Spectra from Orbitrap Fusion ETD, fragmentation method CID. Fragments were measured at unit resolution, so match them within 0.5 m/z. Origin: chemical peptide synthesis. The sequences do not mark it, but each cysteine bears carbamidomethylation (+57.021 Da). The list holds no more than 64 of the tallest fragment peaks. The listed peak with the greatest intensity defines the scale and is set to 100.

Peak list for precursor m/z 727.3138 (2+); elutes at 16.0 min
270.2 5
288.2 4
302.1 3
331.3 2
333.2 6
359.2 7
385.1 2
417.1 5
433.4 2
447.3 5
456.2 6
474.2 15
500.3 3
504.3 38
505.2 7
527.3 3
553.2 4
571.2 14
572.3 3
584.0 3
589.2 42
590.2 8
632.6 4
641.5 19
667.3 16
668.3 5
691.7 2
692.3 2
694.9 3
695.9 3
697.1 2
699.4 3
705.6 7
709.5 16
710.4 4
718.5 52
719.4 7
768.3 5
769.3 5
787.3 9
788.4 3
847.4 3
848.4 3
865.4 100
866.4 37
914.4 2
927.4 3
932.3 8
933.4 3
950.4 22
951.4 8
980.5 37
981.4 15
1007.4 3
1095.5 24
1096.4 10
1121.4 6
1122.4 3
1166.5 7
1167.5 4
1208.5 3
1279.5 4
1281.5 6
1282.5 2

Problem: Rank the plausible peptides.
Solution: ATDADDPTYGNSAR [99%]

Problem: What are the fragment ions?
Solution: b3-H2O+ at 270.2, b3+ at 288.2, a4+ at 331.3, y3+ at 333.2, b4+ at 359.2, y8++ at 433.4, y4+ at 447.3, b5-H2O+ at 456.2, b5+ at 474.2, y5+ at 504.3, y5+ M+1 at 505.2, b6-H2O+ at 571.2, b6-H2O+ M+1 at 572.3, b6+ at 589.2, b6+ M+1 at 590.2, y12++ at 641.5, y6+ at 667.3, precursor-H2O++ at 718.5, y7+ at 768.3, b8-H2O+ at 769.3, b8+ at 787.3, b8+ M+1 at 788.4, y8-H2O+ at 847.4, y8-NH3+ at 848.4, y8+ at 865.4, y8+ M+1 at 866.4, b9-H2O+ at 932.3, b9-H2O+ M+1 at 933.4, b9+ at 950.4, b9+ M+1 at 951.4, y9+ at 980.5, y9+ M+1 at 981.4, b10+ at 1007.4, y10+ at 1095.5, y10+ M+1 at 1096.4, b11+ at 1121.4, b11+ M+1 at 1122.4, y11+ at 1166.5, y11+ M+1 at 1167.5, b12+ at 1208.5, b13+ at 1279.5, y12+ at 1281.5, y12+ M+1 at 1282.5

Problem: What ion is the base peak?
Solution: m/z 865.4 is assigned as y8+, that is, the last 8 residues (PTYGNSAR), charge 1+.

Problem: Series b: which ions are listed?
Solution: b3, b4, b5, b6, b8, b9, b10, b11, b12 and b13.

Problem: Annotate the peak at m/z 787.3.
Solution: The signal at m/z 787.3 corresponds to b8+, namely the first 8 residues (ATDADDPT), charge 1+.